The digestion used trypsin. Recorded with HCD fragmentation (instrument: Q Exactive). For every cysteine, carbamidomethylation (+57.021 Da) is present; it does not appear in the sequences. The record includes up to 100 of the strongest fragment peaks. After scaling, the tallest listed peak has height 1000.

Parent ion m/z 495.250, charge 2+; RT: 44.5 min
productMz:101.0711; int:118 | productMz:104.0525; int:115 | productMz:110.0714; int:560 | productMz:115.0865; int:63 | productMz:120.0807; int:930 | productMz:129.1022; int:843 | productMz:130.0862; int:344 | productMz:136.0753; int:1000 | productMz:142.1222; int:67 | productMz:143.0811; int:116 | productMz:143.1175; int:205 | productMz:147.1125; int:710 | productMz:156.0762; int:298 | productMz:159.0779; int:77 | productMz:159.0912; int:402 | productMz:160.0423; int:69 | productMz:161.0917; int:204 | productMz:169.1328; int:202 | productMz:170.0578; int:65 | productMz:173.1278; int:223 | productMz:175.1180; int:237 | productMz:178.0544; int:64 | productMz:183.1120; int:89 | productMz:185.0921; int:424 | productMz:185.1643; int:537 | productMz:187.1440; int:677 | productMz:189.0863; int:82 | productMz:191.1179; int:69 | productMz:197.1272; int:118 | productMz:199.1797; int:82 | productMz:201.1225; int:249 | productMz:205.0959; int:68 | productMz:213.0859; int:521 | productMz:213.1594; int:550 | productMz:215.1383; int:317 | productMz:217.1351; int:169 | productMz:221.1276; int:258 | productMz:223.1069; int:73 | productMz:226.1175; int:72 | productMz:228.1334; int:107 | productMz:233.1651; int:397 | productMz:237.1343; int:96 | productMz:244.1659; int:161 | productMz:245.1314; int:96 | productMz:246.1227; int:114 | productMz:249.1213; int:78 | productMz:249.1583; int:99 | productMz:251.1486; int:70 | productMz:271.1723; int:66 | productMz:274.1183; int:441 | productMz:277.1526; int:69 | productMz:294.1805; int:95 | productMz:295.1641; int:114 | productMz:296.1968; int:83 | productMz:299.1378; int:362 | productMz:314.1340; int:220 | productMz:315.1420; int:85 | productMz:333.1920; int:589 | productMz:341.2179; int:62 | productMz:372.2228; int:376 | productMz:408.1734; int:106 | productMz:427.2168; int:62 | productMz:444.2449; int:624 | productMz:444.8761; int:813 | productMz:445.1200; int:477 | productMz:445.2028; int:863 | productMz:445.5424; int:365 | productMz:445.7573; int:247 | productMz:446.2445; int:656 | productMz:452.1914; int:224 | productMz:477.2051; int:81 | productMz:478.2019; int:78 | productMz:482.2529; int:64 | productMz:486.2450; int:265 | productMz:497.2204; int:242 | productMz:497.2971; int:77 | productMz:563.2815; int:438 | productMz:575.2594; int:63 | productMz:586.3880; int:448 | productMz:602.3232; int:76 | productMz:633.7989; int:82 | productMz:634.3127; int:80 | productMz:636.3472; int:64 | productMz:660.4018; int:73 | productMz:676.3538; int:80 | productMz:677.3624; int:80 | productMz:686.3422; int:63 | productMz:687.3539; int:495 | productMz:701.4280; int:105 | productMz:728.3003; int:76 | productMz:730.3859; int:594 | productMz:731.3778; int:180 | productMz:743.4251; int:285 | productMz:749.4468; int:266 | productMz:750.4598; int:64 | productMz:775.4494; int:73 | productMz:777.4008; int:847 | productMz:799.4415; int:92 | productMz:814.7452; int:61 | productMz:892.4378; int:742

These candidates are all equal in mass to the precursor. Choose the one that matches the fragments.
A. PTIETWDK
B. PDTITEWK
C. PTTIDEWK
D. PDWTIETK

Candidate B, PDTITEWK. Matching b and y ions: 2 for A, 7 for B, 3 for C and 4 for D.

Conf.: 0.99
Annotated peaks: y1-18 (129.1022), y1-17 (130.0862), y1 (147.1125), imm. W (159.0912), a2 (185.0921), b2 (213.0859), b3 (314.1340), y2 (333.1920), b4 (427.2168), y3-17 (445.2028), parent-18^2+ (486.2450), y4 (563.2815), y7 (892.4378)